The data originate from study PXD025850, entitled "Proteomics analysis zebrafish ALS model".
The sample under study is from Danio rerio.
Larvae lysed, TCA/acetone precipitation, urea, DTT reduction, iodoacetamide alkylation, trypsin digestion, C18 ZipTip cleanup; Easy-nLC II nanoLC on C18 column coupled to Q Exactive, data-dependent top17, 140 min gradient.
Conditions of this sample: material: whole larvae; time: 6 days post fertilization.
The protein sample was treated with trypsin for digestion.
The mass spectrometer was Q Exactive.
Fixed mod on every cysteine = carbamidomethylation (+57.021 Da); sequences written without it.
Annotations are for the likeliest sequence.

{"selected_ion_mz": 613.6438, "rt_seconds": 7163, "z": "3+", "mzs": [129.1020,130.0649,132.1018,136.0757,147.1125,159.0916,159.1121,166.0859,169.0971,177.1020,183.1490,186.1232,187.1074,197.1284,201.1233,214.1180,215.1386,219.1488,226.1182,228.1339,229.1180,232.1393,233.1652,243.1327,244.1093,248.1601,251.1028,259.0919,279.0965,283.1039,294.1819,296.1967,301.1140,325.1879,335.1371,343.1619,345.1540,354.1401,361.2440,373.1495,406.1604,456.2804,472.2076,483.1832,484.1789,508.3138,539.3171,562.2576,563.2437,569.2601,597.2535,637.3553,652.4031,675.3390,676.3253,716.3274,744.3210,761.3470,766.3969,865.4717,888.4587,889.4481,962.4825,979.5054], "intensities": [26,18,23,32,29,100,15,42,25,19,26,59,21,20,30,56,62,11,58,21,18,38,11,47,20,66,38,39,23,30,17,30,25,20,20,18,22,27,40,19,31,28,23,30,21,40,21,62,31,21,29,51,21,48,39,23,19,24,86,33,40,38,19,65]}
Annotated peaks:
ion	m/z
y1 +K	147.1125
y2 +T	248.1601
y3 +L	361.2440
y4 +F	508.3138
y5 +E	637.3553
y6 +E	766.3969
y7 +V	865.4717
y8 +N	979.5054
b2 +LE	243.1327
b7	761.3470
y1-H2O	129.1020
y8-NH3	962.4825
b6-NH3	597.2535
b7-NH3	744.3210
a2	215.1386
int EGN-H2O	283.1039
int EGN	301.1140
int NVE	343.1619
int EEF	406.1604
Peptide: LEEGNAFVNVEEFLTK (confident)
Modified residues: none | Molecular formula: C83H127N19O28 | Error: -0.1 ppm | Share of listed intensity explained: 35% | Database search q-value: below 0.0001 | Protein: Uncharacterized protein (LOC100330916, A0AC58G479) | Organism: Danio rerio | Order not shown by the fragments: L1-E2, E3-F7